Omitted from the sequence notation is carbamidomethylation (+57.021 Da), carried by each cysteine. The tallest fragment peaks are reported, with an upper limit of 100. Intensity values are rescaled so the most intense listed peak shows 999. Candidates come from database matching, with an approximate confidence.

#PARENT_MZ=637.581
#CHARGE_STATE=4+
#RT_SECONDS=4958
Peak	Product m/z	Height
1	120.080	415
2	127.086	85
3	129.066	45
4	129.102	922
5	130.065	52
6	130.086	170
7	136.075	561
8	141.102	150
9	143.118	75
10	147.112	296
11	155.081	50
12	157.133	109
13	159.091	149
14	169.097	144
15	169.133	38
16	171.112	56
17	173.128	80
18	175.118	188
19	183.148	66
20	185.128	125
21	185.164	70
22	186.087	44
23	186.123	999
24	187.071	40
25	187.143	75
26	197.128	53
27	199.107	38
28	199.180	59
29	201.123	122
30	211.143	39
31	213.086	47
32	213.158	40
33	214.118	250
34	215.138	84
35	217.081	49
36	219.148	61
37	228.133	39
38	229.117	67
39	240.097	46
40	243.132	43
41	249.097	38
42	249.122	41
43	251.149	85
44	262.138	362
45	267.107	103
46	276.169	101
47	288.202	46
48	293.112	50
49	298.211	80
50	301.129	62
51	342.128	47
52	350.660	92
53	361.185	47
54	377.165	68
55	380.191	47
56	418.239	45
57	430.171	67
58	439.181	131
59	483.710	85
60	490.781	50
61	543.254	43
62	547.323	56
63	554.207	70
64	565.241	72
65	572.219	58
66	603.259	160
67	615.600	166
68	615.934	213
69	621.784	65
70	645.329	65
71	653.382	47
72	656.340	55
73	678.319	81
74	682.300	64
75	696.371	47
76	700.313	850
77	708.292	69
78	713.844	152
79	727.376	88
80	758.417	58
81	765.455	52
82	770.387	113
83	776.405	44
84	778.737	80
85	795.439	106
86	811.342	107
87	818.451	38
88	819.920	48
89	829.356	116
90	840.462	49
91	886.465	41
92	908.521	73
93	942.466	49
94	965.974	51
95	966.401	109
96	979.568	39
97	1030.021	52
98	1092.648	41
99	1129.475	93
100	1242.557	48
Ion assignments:
147.11: y1
262.14: y2
377.17: y3
603.26: y5
700.31: y6
350.66: y6++
829.36: y7
483.71: y8++
1129.48: y9
565.24: y9++
1242.56: y10
621.78: y10++
678.32: y11++
713.84: y12++
770.39: y13++
819.92: y14++
965.97: y16++
1030.02: y17++
778.74: y19+++
214.12: b2
361.19: b3
653.38: b11++
129.10: y1-H2O
130.09: y1-NH3
682.30: y6-H2O
811.34: y7-H2O
186.12: a2
157.13: internal-LA-CO
185.13: internal-LA
185.16: internal-VL-CO
201.12: internal-EV-CO
213.16: internal-VL
229.12: internal-EV
249.10: internal-HE-H2O
267.11: internal-HE
276.17: internal-FK
293.11: internal-YE
298.21: internal-LAL
301.13: internal-YH
342.13: internal-PED
430.17: internal-YHE
439.18: internal-PPED
543.25: internal-LYHE
554.21: internal-PPEDD
120.08: F immonium
136.08: Y immonium
Top candidate: NVFKKYEVLALLYHEPPEDDK
Match confidence: very high
Modifications: none
Formula: C119H179N27O35
Calculated mass: 2546.3057 Da
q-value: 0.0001
From protein: Calsequestrin-1 (Casq1, O09165)
Measured neutral mass: 2546.295 Da
Order not fixed by the main ion series: N1-V2, Y6-E7, P17-E18

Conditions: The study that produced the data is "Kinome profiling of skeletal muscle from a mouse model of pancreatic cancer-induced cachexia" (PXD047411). The biological material was derived from Mus musculus. The peptides result from digestion with trypsin. Instrument: Q Exactive HF, HCD.